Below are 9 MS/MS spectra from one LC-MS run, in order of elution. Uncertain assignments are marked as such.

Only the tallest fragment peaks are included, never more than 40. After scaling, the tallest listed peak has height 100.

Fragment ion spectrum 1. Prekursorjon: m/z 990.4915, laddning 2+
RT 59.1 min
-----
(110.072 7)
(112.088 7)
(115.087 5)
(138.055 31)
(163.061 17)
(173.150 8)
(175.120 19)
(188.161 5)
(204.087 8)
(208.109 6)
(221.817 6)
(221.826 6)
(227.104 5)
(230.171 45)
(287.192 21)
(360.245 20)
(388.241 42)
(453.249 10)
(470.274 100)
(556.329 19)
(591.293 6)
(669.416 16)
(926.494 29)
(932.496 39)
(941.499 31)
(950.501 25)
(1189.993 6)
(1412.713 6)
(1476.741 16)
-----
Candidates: {"[+229.1629]-GTPALTSEAAQSS[+79.9663]PPTR": 0.65, "[+229.1629]-GTPALTS[+79.9663]EAAQSSPPTR": 0.10, "[+229.1629]-GTPALTSEAAQS[+79.9663]SPPTR": 0.05, "[+229.1629]-GTPALT[+79.9663]SEAAQSSPPTR": 0.05}
Explained peaks under the best match: 112.088 Imm-R-NH3 | 175.120 y1 | 230.171 cleaved tag | 287.192 b1 | 360.245 a2 | 388.241 b2 | 453.249 y4-NH3 | 470.274 y4 | 556.329 b4 | 669.416 b5 | 941.499 precursor-H3PO4 2+

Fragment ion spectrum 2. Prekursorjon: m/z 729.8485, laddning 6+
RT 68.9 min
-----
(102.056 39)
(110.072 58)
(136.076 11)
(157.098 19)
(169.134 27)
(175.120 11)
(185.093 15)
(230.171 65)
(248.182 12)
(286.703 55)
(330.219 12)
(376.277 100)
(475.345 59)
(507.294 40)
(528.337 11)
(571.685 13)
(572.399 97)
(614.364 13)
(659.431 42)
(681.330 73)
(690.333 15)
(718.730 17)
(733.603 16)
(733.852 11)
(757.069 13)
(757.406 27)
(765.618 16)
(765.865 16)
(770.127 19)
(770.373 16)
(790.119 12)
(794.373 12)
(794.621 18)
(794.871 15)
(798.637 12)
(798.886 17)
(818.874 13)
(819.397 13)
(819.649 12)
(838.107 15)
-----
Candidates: {"[+229.1629]-K[+229.1629]HSSDVLK[+229.1629]EES[+79.9663]EDDQNHS[+79.9663]DEDNTEVSPVK[+229.1629]": 0.35, "[+229.1629]-K[+229.1629]HSSDVLK[+229.1629]EESEDDQNHS[+79.9663]DEDNT[+79.9663]EVSPVK[+229.1629]": 0.25, "[+229.1629]-K[+229.1629]HSSDVLK[+229.1629]EES[+79.9663]EDDQNHSDEDNT[+79.9663]EVSPVK[+229.1629]": 0.20}
Explained peaks under the best match: 102.056 Imm-E | 110.072 Imm-H | 157.098 int SP-CO | 185.093 int SP | 230.171 cleaved tag | 286.703 y3 2+ | 330.219 y4 2+ | 376.277 y1 | 475.345 y2 | 507.294 b5 2+ | 528.337 b8 3+ | 572.399 y3 | 614.364 b10 3+ | 659.431 y4

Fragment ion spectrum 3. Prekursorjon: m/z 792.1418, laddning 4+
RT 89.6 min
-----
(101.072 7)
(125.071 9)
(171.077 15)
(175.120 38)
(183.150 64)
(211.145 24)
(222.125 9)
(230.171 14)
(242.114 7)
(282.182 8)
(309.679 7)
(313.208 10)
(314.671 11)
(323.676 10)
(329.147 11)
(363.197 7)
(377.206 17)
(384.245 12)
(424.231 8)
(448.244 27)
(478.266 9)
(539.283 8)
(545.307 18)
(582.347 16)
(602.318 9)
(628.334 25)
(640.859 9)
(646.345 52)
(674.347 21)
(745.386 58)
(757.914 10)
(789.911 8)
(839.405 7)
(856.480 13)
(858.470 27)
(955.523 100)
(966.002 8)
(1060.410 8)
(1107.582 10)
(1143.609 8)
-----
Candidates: {"[+229.1629]-M[+15.9949]APTPIPTRS[+79.9663]PSDSSTASTPIAEQIER": 0.60, "[+229.1629]-M[+15.9949]APTPIPTRSPS[+79.9663]DSSTASTPIAEQIER": 0.15, "[+229.1629]-M[+15.9949]APTPIPT[+79.9663]RSPSDSSTASTPIAEQIER": 0.10}
Explained peaks under the best match: 101.072 Imm-Q | 175.120 y1 | 183.150 int PI-CO | 211.145 int PI | 230.171 cleaved tag | 282.182 int PIA | 329.147 int AEQ | 377.206 b1 | 384.245 b2-CH4SO | 448.244 b2 | 478.266 y8 2+ | 539.283 int PIAEQ | 545.307 y4 | 582.347 b4-CH4SO | 628.334 b4-H2O | 646.345 b4 | 674.347 y5 | 745.386 y6 | 789.911 b13-H3PO4 2+ | 856.480 b6 | 858.470 y7 | 955.523 y8 | 1143.609 y10

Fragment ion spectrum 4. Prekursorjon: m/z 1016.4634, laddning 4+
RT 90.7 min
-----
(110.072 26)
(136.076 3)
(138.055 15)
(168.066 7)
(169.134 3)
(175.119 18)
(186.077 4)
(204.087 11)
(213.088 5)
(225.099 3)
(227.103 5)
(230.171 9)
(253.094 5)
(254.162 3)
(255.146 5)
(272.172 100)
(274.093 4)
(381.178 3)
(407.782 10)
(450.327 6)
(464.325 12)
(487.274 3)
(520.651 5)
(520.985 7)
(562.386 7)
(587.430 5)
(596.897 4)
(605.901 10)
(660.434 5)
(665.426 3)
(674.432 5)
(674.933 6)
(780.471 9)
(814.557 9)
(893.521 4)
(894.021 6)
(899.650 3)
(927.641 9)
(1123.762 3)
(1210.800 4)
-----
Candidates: {"[+229.1629]-K[+229.1629]VQIPVSHPDPEPVSDNEDDS[+79.9663]Y[+79.9663]DEEVHDPR": 0.30, "[+229.1629]-K[+229.1629]VQIPVSHPDPEPVS[+79.9663]DNEDDSY[+79.9663]DEEVHDPR": 0.30, "[+229.1629]-K[+229.1629]VQIPVSHPDPEPVS[+79.9663]DNEDDS[+79.9663]YDEEVHDPR": 0.30}
Explained peaks under the best match: 110.072 Imm-H | 136.076 Imm-Y | 175.119 y1 | 213.088 int PD | 225.099 int SH | 227.103 int PE | 230.171 cleaved tag | 253.094 int HD | 254.162 y2-H2O | 255.146 y2-NH3 | 272.172 y2 | 407.782 b3 2+ | 464.325 b4 2+ | 520.651 b10 3+ | 520.985 b10 3+ iso1 | 562.386 b6 2+ | 587.430 b1 | 596.897 b7-H2O 2+ | 605.901 b7 2+ | 665.426 b8-H2O 2+ | 674.432 b8 2+ | 674.933 b8 2+ iso1 | 780.471 b10 2+ | 814.557 b3 | 893.521 b12 2+ | 894.021 b12 2+ iso1 | 899.650 a4 | 927.641 b4 | 1123.762 b6 | 1210.800 b7

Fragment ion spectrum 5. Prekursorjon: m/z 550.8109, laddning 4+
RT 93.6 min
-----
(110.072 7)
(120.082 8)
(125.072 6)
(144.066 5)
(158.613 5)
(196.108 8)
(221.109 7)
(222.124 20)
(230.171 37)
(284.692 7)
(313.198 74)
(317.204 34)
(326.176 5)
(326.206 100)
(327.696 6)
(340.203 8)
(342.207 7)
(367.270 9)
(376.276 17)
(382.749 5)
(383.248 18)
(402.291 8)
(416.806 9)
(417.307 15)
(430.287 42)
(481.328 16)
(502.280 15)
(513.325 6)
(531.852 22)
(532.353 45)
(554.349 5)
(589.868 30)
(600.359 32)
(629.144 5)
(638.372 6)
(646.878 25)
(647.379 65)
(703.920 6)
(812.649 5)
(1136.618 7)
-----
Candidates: {"[+229.1629]-SLTS[+79.9663]PLDDTEVK[+229.1629]K[+229.1629]": 0.80, "[+229.1629]-SLT[+79.9663]SPLDDTEVK[+229.1629]K[+229.1629]": 0.15}
Explained peaks under the best match: 230.171 cleaved tag | 317.204 b1 | 367.270 y2 2+ | 376.276 y1 | 402.291 a2 | 416.806 y3 2+ | 430.287 b2 | 481.328 y4 2+ | 513.325 b3-H2O | 531.852 y5 2+ | 600.359 b4-H3PO4 | 646.878 y7 2+

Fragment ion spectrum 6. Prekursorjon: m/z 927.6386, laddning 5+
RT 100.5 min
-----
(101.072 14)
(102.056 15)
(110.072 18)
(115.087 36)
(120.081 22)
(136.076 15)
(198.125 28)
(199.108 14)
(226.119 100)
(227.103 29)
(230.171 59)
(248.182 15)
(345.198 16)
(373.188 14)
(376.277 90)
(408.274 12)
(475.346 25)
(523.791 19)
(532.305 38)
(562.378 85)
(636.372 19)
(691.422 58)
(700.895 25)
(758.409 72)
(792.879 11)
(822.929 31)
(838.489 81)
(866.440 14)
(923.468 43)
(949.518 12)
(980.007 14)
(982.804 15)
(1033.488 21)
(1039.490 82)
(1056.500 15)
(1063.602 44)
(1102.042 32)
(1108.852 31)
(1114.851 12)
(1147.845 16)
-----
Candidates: {"[+229.1629]-DLK[+229.1629]GPSSQEDESGGLEDSPDRGAC[+57.0215]ST[+79.9663]PEMPQFESVK[+229.1629]": 0.40, "[+229.1629]-DLK[+229.1629]GPSSQEDESGGLEDS[+79.9663]PDRGAC[+57.0215]STPEMPQFESVK[+229.1629]": 0.35, "[+229.1629]-DLK[+229.1629]GPSSQEDESGGLEDSPDRGAC[+57.0215]S[+79.9663]TPEMPQFESVK[+229.1629]": 0.15}
Explained peaks under the best match: 101.072 Imm-Q | 102.056 Imm-E | 120.081 Imm-F | 198.125 int PQ-CO | 199.108 int PE-CO | 226.119 int PQ | 227.103 int PE | 230.171 cleaved tag | 345.198 b1 | 373.188 int PQF | 376.277 y1 | 408.274 b3 2+ | 475.346 y2 | 523.791 y7-NH3 2+ | 532.305 y7 2+ | 562.378 y3 | 636.372 b8 2+ | 691.422 y4 | 700.895 b9 2+ | 758.409 b10 2+ | 822.929 b11 2+ | 838.489 y5 | 866.440 b12 2+ | 923.468 b14 2+ | 949.518 y6-NH3 | 980.007 b15 2+ | 982.804 b24 3+ | 1063.602 y7 | 1102.042 b17 2+

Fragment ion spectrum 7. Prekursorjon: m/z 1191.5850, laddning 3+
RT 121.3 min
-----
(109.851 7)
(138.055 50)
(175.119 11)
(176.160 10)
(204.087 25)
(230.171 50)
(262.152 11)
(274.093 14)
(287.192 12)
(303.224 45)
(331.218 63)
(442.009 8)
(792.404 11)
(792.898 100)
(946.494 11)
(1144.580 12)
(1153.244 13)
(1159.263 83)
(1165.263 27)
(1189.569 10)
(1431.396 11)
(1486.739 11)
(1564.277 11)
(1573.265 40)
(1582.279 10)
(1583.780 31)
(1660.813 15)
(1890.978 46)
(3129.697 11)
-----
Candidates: {"[+229.1629]-TPASSSETARPSNS[+79.9663]PPLPPSLPLTGTAEEESR": 0.70, "[+229.1629]-TPASSS[+79.9663]ETARPSNSPPLPPSLPLTGTAEEESR": 0.05, "[+229.1629]-TPASS[+79.9663]SETARPSNSPPLPPSLPLTGTAEEESR": 0.05}
Explained peaks under the best match: 175.119 y1 | 230.171 cleaved tag | 262.152 y2 | 303.224 a1 | 331.218 b1 | 792.404 y15 2+ | 792.898 b14-H3PO4 2+ | 946.494 b17-H3PO4 2+ | 1189.569 y11 | 1486.739 y14 | 1583.780 y15 | 1890.978 y18

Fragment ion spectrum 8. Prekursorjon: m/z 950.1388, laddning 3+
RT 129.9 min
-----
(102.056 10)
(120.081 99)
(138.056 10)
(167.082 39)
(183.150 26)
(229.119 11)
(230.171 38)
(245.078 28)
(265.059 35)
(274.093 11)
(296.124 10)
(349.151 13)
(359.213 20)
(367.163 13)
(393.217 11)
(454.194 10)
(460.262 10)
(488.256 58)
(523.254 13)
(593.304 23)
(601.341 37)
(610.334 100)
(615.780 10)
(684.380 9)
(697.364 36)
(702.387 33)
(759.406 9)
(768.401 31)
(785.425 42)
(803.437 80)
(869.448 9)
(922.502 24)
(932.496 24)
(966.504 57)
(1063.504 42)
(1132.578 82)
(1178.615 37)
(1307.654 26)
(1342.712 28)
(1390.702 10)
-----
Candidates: {"[+229.1629]-EEITTFIDETPLPS[+79.9663]PTASPGPSPR": 0.99}
Explained peaks: 102.056 Imm-E | 120.081 Imm-F | 229.119 int ID | 230.171 cleaved tag | 245.078 int DE | 265.059 int PS[+79.9663] | 359.213 b1 | 460.262 a2 | 488.256 b2 | 593.304 y6-NH3 | 601.341 b3 | 610.334 y6 | 615.780 y12 2+ | 684.380 b4-H2O | 697.364 y7 | 702.387 b4 | 768.401 y8 | 785.425 b5-H2O | 803.437 b5 | 869.448 y9 | 932.496 b6-H2O | 966.504 y10 | 1132.578 y12-H3PO4 | 1178.615 b8 | 1307.654 b9 | 1342.712 y14-H3PO4 | 1390.702 b10-H2O

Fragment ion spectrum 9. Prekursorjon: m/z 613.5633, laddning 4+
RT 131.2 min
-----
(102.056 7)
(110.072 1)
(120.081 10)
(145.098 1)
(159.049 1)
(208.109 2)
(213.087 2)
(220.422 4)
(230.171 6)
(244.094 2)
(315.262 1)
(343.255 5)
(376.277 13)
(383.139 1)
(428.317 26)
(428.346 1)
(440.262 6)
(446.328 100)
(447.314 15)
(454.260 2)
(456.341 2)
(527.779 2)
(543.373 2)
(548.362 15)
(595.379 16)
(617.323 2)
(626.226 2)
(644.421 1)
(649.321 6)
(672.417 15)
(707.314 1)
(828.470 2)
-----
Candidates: {"[+229.1629]-LISESS[+79.9663]PM[+15.9949]NEFETLTAK[+229.1629]": 0.80, "[+229.1629]-LISES[+79.9663]SPM[+15.9949]NEFETLTAK[+229.1629]": 0.15}
Explained peaks under the best match: 102.056 Imm-E | 120.081 Imm-F | 230.171 cleaved tag | 315.262 a1 | 343.255 b1 | 376.277 y1 | 428.346 a2 | 447.314 y2 | 456.341 b2 | 543.373 b3 | 548.362 y3 | 644.421 y4-NH3 | 672.417 b4 | 828.470 b6-H3PO4

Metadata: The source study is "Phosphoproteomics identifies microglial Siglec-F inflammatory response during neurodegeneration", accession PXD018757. The sample was sourced from Mus musculus. Urea lysis, trypsin digestion, TMT 6/10-plex labelling, pTyr IP plus IMAC, pSer/pThr motif IP, high-pH fractionation, Fe-NTA; nanoLC-MS/MS on Q Exactive Plus/HF-X Orbitrap, HCD. Sample details: method: TMT labelled, phosphopeptide enrichment, LC-MS/MS. Proteins were digested with trypsin. Ions fragmented via HCD.